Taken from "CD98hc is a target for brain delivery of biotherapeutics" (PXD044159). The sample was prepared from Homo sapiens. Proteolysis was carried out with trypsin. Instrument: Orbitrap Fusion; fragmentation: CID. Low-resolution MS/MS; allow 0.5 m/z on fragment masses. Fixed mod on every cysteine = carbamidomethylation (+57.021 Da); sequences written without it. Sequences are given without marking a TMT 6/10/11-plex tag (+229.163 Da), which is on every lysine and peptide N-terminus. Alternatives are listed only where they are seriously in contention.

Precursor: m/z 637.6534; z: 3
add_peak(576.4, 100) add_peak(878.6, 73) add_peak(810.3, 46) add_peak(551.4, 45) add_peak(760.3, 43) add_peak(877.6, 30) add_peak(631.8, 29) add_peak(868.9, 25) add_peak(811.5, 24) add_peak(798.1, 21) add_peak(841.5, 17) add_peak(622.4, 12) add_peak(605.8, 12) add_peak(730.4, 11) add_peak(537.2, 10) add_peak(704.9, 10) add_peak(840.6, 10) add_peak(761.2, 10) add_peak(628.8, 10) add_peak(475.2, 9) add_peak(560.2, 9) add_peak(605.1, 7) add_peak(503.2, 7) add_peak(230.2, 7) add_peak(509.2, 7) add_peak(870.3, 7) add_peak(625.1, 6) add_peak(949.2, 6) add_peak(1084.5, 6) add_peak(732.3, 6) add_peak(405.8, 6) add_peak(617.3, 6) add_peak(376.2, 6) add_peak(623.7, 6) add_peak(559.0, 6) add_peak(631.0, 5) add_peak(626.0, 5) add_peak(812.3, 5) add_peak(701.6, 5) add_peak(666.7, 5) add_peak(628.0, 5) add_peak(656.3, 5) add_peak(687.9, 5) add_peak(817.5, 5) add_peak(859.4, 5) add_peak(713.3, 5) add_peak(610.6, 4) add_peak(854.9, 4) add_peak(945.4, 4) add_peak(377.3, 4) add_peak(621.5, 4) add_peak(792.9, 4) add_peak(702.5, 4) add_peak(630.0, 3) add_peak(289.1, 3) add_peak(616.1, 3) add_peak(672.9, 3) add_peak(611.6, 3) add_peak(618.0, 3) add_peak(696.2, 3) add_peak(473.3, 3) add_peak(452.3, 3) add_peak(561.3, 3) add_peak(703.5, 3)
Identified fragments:
509.2: y5
656.3: y6
713.3: y7
810.3: y8
405.8: y8^2
576.4: y11^2
704.9: y14^2
798.1: y15^2
503.2: b2
560.2: b3
760.3: b5
817.5: b6
945.4: b7
551.4: b8^2
730.4: b12^2
840.6: b14^2
868.9: b15^2
1084.5: b8-NH3
475.2: a2
561.3: b3 isotope
761.2: b5 isotope
811.5: y8 isotope
Call: SWGAEGQRPGFGYGGR, probability 99%
Mods: only the fixed ones
Precursor mass error: -0.1 ppm
Peptide ends: one end was not made by the enzyme